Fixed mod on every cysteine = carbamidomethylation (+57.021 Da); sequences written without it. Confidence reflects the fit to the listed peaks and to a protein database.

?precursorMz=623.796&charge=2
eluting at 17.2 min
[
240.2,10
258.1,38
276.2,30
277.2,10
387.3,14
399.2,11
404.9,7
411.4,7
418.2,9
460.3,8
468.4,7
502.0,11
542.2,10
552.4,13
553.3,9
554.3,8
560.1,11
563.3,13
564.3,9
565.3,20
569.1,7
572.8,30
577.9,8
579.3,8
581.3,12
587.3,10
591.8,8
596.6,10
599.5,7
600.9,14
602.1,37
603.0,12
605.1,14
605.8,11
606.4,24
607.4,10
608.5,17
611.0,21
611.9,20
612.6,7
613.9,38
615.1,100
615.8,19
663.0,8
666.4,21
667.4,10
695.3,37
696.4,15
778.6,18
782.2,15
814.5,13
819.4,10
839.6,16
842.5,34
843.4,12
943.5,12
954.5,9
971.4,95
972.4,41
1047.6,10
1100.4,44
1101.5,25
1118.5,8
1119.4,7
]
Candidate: RFNYNFEEK
Probability correct: 99%
Chemical formula: C57H79N15O17 | Calculated mass: 1245.5778 Da | Matched intensity: 47% | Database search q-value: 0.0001 | Protein's organism: Trypanosoma brucei | Precursor neutral mass: 1245.577 Da | Order taken from the database: R1-F2
Marked peaks:
[
240.2,10 unknown
258.1,38 unknown
276.2,30 y2 or a2
277.2,10 unknown
387.3,14 y3-H2O
399.2,11 unknown
404.9,7 unknown
411.4,7 unknown
418.2,9 b3
460.3,8 unknown
468.4,7 unknown
502.0,11 unknown
542.2,10 unknown
552.4,13 y4
553.3,9 unknown
554.3,8 unknown
560.1,11 unknown
563.3,13 b4-H2O
564.3,9 unknown
565.3,20 unknown
569.1,7 unknown
572.8,30 unknown
577.9,8 unknown
579.3,8 unknown
581.3,12 b4
587.3,10 unknown
591.8,8 unknown
596.6,10 unknown
599.5,7 unknown
600.9,14 unknown
602.1,37 unknown
603.0,12 unknown
605.1,14 unknown
605.8,11 unknown
606.4,24 unknown
607.4,10 unknown
608.5,17 unknown
611.0,21 unknown
611.9,20 unknown
612.6,7 unknown
613.9,38 unknown
615.1,100 prec-H2O^2
615.8,19 unknown
663.0,8 unknown
666.4,21 y5
667.4,10 y5 M+1
695.3,37 b5
696.4,15 b5 M+1
778.6,18 unknown
782.2,15 unknown
814.5,13 unknown
819.4,10 unknown
839.6,16 unknown
842.5,34 b6
843.4,12 b6 M+1
943.5,12 y7
954.5,9 b7-NH3
971.4,95 b7
972.4,41 b7 M+1
1047.6,10 unknown
1100.4,44 b8
1101.5,25 b8 M+1
1118.5,8 unknown
1119.4,7 unknown
]

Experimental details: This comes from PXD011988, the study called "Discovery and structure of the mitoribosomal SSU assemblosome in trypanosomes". Sample organism: Trypanosoma brucei brucei TREU927. The sample: strain: TREU927; material: affinity-purified mitoribosomal small subunit assembly intermediate. Digested with trypsin. MS used: LTQ Orbitrap Elite. Low-resolution MS/MS; allow 0.5 m/z on fragment masses.